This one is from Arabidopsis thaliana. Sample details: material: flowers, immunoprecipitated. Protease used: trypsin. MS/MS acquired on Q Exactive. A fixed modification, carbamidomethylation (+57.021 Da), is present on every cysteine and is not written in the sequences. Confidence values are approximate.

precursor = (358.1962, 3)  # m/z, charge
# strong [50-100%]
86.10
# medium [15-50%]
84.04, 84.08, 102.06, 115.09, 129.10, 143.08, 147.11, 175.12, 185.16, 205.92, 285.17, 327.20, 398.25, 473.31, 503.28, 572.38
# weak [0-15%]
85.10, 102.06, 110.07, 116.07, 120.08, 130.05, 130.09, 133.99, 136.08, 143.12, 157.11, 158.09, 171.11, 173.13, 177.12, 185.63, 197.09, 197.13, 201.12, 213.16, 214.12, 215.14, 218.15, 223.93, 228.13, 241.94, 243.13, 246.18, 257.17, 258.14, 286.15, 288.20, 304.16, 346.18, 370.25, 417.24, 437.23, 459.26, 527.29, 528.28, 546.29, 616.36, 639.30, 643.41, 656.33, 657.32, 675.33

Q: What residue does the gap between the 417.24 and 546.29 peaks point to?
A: The interval measures 129.05 and matches glutamate (E), residue mass 129.04.

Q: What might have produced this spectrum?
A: RQIEELER
P(correct): 0.99

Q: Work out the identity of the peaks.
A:
84.04 → E-H2O immonium
86.10 → L/I immonium
102.06 → E immonium
157.11 → y1-H2O
158.09 → y1-NH3
175.12 → y1
257.17 → a2
285.17 → b2
286.15 → y2-H2O
304.16 → y2
370.25 → a3
398.25 → b3
417.24 → y3
527.29 → b4
528.28 → y4-H2O
546.29 → y4
639.30 → b5-NH3
656.33 → b5
657.32 → y5-H2O
675.33 → y5

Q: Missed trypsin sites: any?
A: The chain stayed uncut after R1, which makes 1.